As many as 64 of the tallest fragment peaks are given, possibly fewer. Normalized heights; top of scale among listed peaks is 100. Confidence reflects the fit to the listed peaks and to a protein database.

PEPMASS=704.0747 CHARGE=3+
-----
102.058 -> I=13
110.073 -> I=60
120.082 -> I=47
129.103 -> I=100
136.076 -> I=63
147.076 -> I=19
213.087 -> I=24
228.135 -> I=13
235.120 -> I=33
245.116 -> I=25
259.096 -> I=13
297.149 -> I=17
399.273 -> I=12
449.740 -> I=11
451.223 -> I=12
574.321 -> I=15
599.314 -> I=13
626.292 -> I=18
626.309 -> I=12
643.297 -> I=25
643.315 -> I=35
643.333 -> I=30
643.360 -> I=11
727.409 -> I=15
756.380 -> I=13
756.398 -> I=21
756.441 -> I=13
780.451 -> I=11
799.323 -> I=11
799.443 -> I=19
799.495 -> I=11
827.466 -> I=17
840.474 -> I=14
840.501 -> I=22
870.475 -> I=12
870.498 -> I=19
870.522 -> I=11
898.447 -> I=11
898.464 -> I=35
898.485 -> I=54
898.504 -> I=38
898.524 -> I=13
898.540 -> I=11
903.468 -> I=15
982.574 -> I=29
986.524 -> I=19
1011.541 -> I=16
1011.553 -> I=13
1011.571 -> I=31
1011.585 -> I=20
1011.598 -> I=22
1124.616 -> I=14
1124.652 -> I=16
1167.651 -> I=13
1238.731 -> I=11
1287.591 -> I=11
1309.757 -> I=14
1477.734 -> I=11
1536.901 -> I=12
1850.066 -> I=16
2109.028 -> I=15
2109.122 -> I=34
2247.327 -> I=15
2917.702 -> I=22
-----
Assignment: SPERPFLAILGGAKVADKIQ
Est. probability: 90%
Mods: none | Calculated mass: 2109.1946 Da | Precursor mass error: +3.6 ppm | Protein match: Phosphoglycerate kinase 1 (PGK1, P00558) | Measured neutral mass: 2109.202 Da
What each peak is: y1+ 147.076, y5+ 574.321, b7+ 827.466, b8+ 898.485, b8++ 449.740, b9+ 1011.571, b10+ 1124.652, b12+ 1238.731, b13+ 1309.757, b15+ 1536.901, b19++ 982.574, a7+ 799.443, a8+ 870.498, internal LGG 228.135, immonium E 102.058, immonium F 120.082

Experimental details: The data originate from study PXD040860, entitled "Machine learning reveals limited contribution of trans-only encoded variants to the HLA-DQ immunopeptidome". The specimen is from Homo sapiens. Experimental condition: run type: fraction series; strain: IHW09004; material: HLA-homozygous B lymphoblastoid cells; medium: RPMI with 15% fetal bovine serum and sodium pyruvate; extract: HLA-DQ-bound peptides (SPVL3 antibody affinity eluate); fraction: RP-HPLC fraction 24. Protease treatment was omitted before the peptides were measured. Measured on TripleTOF 5600.